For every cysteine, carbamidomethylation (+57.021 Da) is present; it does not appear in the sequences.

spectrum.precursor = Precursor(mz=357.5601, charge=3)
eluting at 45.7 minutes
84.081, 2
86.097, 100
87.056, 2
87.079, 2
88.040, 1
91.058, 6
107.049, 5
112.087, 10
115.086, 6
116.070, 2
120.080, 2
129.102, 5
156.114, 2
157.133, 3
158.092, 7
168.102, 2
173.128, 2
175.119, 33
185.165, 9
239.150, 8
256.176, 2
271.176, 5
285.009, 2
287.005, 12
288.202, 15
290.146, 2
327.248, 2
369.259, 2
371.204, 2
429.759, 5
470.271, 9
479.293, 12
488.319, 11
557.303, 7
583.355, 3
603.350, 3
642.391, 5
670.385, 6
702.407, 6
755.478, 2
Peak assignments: 175.119: y1, 288.202: y2, 488.319: y4, 603.350: y5, 702.407: y6, 429.759: y7^2, 479.293: y8^2, 369.259: b3, 583.355: b5, 670.385: b6, 158.092: y1-NH3, 271.176: y2-NH3, 185.165: a2, 642.391: a6, 256.176: internal VR, 371.204: internal RVD, 470.271: internal VRVD, 86.097: imm L/I, 88.040: imm D, 112.087: imm R-NH3
What it could be:
1) LVRVDSILR, probability 99%
Modifications: none
Precursor error: -2.2 ppm
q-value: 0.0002
Protein: Transcription antitermination protein NusB (nusB, N0B5H2)
Position in protein: 93-101
Order taken from the database: none

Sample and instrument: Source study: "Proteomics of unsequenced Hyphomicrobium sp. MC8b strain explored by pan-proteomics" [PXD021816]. Material from Hyphomicrobium sp. MC8b was analysed. Differential label-free shotgun proteomics of the unsequenced dichloromethane-degrading bacterium Hyphomicrobium sp. MC8b grown with dichloromethane or methanol as sole carbon source (five biological replicates each in the study), searched against a pan-proteome database of 13 Hyphomicrobium genomes. The aim was to identify proteins needed for dichloromethane degradation, notably the DcmA dehalogenase. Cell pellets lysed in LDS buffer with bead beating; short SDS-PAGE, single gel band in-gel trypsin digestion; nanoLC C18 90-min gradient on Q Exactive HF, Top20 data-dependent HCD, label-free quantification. Conditions of this sample: strain: MC8b; material: cells; medium: mineral minimal medium; time: exponential phase; genome: PRJEB40967. Digest: trypsin. Which instrument? Q Exactive HF.